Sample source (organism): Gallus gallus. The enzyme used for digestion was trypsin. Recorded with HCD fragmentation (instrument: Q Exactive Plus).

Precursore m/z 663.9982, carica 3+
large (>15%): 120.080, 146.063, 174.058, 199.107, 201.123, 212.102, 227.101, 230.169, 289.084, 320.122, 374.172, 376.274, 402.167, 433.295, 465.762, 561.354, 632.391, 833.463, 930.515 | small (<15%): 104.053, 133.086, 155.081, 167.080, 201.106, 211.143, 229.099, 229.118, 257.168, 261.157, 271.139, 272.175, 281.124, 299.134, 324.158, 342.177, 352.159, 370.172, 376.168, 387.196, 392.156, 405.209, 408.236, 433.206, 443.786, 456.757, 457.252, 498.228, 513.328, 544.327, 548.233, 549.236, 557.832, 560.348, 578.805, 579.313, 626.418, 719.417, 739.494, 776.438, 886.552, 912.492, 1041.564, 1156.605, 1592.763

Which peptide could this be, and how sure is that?
1. (+42.01)-MDLFGDLPEPGGSAQGK(+229.16) | 99%

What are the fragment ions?
104.053: Imm-M
120.080: Imm-F
146.063: a1
155.081: internal PG
174.058: b1
199.107: internal PE-CO
201.123: internal DL-CO
211.143: internal LP
212.102: internal PGG
227.101: internal PE
229.118: internal DL
230.169: whole tag
261.157: internal LF
289.084: b2
299.134: internal PGGS
320.122: internal FGD
370.172: internal PGGSA
374.172: a3
376.274: y1
402.167: b3
433.206: internal DLFG
433.295: y2
456.757: y8-H2O^2+
457.252: y8-NH3^2+
465.762: y8^2+
498.228: internal PGGSAQ
544.327: y3-NH3
549.236: b4
561.354: y3
578.805: y10^2+
632.391: y4
719.417: y5
776.438: y6
833.463: y7
930.515: y8
1156.605: y10

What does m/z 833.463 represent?
m/z 833.463 is y7: the last 7 residues (GGSAQGK), charge 1+.

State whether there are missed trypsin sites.
No missed cleavages.

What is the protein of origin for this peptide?
Integrin-linked kinase-associated serine/threonine phosphatase 2C (ILKAP, E1BYA9), residues 1 to 17.